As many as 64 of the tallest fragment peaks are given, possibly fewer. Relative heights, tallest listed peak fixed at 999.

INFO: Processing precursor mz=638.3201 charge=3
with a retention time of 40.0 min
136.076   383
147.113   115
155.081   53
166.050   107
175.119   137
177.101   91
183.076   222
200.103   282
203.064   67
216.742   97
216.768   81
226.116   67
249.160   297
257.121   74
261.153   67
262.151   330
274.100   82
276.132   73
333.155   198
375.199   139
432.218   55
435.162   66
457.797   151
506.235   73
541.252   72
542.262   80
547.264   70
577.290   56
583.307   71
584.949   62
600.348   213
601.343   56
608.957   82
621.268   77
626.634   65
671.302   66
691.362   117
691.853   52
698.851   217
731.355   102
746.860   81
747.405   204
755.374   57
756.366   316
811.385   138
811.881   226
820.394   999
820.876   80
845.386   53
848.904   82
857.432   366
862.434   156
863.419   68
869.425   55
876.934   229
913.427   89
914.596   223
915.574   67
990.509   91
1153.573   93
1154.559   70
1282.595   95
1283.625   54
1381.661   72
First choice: AQGFQVEYKDFPKNNK (prob. 0.90)
Modifications: none; Formula: C87H129N23O26; Mass error: -4.9 ppm; Matched intensity: 42%; Cleavages seen: 10 of 15; From protein: Double-stranded RNA-binding protein Staufen homolog 1 (Stau1, Q9Z108); Protein positions: 409-424; Organism: Mus musculus; Observed mass: 1911.938 Da; Residues whose order the peaks leave open: A1-Q2, V6-K9, P12-K13
Ions assigned: 136.08 (imm Y), 147.11 (y_1), 183.08 (b_2-NH3), 200.10 (b_2), 257.12 (b_3), 261.15 (y_2), 333.16 (QGF internal), 375.20 (y_3), 600.35 (y_5), 691.36 (y_11^2), 747.41 (y_6), 755.37 (y_12^2), 820.39 (y_13-NH3^2), 848.90 (y_14-NH3^2), 857.43 (y_14^2), 862.43 (y_7)

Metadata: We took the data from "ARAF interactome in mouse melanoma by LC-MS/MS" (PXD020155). Sample origin: Mus musculus. Recorded for this sample: strain: NRAS-mutated mouse melanoma cells; material: cultured melanoma cells; medium: HAM F-12 with 10% fetal bovine serum; extract: anti-ARAF immunoprecipitation, on-bead tryptic digest. The digest was prepared with trypsin. Acquired on Q Exactive HF-X with HCD.